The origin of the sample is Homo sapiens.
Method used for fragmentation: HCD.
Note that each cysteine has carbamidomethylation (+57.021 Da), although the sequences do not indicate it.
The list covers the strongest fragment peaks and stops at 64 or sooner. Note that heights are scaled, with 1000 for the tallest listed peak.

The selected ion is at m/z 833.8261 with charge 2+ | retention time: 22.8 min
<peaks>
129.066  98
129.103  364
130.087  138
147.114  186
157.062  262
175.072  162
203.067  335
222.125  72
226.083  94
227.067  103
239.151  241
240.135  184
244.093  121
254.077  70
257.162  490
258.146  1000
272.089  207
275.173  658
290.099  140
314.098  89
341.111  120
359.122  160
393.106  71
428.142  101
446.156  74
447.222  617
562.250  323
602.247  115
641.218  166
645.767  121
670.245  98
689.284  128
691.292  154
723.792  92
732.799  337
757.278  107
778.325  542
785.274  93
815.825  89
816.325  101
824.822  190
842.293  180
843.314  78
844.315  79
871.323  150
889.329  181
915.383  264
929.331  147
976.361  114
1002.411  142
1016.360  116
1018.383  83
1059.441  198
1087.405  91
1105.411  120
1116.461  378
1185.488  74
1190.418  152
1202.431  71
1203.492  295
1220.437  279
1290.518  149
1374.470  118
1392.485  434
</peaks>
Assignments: y1-18 (129.103), y1-17 (130.087), y1 (147.114), a2 (175.072), b2 (203.067), int DQ (244.093), y2-18 (257.162), y2-17 (258.146), b3-18 (272.089), y2 (275.173), b3 (290.099), b4-18 (359.122), b5-18 (446.156), y4 (447.222), y5 (562.250), y12^2+ (602.247), y13^2+ (645.767), y14^2+ (689.284), y6 (691.292), y15-18^2+ (723.792), y15^2+ (732.799), y7 (778.325), precursor-18^2+ (824.822), b10-18 (871.323), b10 (889.329), y8 (915.383), b11 (976.361), y9 (1002.411), y10 (1059.441), b12-18 (1087.405), b12 (1105.411), y11 (1116.461), y12-18 (1185.488), b13-18 (1202.431), y12 (1203.492), b13 (1220.437), y13 (1290.518), b15-18 (1374.470), b15 (1392.485)
Hits:
  SDSSSSGGSHSEDGDQK, 99%
Calculated monoisotopic mass: 1665.6350 Da
Precursor error: +1.6 ppm
Explained intensity: 76%
Protein match: Serine/threonine-protein phosphatase 6 regulatory subunit 2 (PPP6R2, O75170)